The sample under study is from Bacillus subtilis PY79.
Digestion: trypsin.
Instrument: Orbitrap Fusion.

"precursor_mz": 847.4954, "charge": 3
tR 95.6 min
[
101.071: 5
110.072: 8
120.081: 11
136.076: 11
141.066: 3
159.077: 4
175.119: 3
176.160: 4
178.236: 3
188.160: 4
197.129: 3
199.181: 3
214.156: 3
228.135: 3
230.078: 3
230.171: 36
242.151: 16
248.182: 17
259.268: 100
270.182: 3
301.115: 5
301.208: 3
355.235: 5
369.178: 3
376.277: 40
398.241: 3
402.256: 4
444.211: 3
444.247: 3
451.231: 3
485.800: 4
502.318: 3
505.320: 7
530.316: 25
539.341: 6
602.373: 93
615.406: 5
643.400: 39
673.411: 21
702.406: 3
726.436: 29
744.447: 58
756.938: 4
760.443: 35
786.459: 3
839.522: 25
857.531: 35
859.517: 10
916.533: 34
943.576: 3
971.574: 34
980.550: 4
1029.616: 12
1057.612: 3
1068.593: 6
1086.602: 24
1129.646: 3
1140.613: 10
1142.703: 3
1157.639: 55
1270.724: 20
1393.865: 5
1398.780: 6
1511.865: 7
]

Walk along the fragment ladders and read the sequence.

In neutral form, the 3+ precursor at m/z 847.4954 has a mass of 2539.464 Da.

y ladder, read from the C-terminal end, beginning with water plus a proton (19.018):
y1 376.277: +357.259 = K(+229.16)
y2 505.320: +129.043 = E
y3 602.373: +97.053 = P
y4 673.411: +71.038 = A
y5 760.443: +87.032 = S
y6 859.517: +99.074 = V
y7 916.533: +57.016 = G
y8 1029.616: +113.083 = L/I
y9 1142.703: +113.087 = L/I
What is left from the last y ion to MH+: 1397.77 = an unread stretch

b ladder from the N-terminus, baseline proton = 1.007:
b1 301.208: +300.201 = A with the terminal +229.16
b2 402.256: +101.048 = T
b3 530.316: +128.060 = Q
b4 643.400: +113.084 = L/I
b5 744.447: +101.047 = T
b6 857.531: +113.084 = L/I
b7 971.574: +114.043 = N
b8 1086.602: +115.028 = possibly D
b9 1157.639: +71.037 = A
b10 1270.724: +113.085 = L/I
b11 1398.780: +128.056 = Q
b12 1511.865: +113.085 = L/I

Reading, N- to C-terminus: (+229.16)-ATQLTLN[115.028]ALQLLGVSAPEK(+229.16) (unresolved stretches are given as masses). I and L are not distinguished.

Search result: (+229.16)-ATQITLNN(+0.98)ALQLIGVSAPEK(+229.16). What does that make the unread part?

N(+0.98) weighs 115.027, for the gap of 115.028.
Peptide mass: 2539.463 Da (calculated).

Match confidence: confident, 98%
Peaks accounted for:
602.373 y3
744.447 b5
1157.639 b9
376.277 y1
643.400 b4
230.171 whole tag
760.443 y5
857.531 b6
916.533 y7
971.574 b7
726.436 b5-H2O
839.522 b6-H2O
530.316 b3
1086.602 b8
673.411 y4
1270.724 b10
242.151 internal-QI
1029.616 y8
1140.613 b9-NH3
859.517 y6
505.320 y2
1511.865 b12
1068.593 b8-H2O
1398.780 b11
301.115 internal-NN(+0.98)A
615.406 a4
101.071 imm Q
355.235 internal-LQL
402.256 b2
159.077 internal-SA
1142.703 y9
502.318 a3
301.208 b1
270.182 internal-IGV
444.247 internal-TQIT
1129.646 a9
444.211 internal-TLNN(+0.98)
214.156 internal-QI-CO
141.066 internal-SA-H2O
230.078 internal-NN(+0.98)
943.576 a7
228.135 internal-LN